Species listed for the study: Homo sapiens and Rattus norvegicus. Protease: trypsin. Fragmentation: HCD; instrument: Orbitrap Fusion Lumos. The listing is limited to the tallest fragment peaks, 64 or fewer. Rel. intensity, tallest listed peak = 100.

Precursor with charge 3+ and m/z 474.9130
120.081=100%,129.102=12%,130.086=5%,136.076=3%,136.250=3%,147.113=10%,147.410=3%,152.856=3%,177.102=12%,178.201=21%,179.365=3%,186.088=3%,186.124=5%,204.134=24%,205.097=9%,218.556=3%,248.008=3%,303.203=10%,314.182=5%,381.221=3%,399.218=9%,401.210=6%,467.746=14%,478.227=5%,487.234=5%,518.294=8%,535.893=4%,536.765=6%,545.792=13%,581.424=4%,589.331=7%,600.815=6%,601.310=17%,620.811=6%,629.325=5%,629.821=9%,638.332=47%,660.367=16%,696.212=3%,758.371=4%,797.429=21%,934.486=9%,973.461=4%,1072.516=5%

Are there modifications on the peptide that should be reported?
Negative.

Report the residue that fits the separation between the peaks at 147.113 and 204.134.
The residue mass of glycine (G) is 57.021, which matches the gap of 57.021.

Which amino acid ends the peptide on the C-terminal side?
Lysine, written K.

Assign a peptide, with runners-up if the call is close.
FGQGVHHAASQVGK
Reliability: high

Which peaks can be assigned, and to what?
120.081 -> imm(F); 129.102 -> y1-H2O; 130.086 -> y1-NH3; 147.113 -> y1; 177.102 -> a2; 186.088 -> int. GQ; 186.124 -> y2-H2O; 204.134 -> y2; 205.097 -> b2; 303.203 -> y3; 399.218 -> y8 2+; 467.746 -> y9 2+; 518.294 -> y5; 545.792 -> y11 2+; 589.331 -> y6; 600.815 -> y12-H2O 2+; 601.310 -> y12-NH3 2+; 629.325 -> y13-H2O 2+; 629.821 -> y13-NH3 2+; 638.332 -> y13 2+; 660.367 -> y7; 797.429 -> y8; 934.486 -> y9

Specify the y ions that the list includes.
y1, y2, y3, y5, y6, y7, y8, y9, y11 and y13.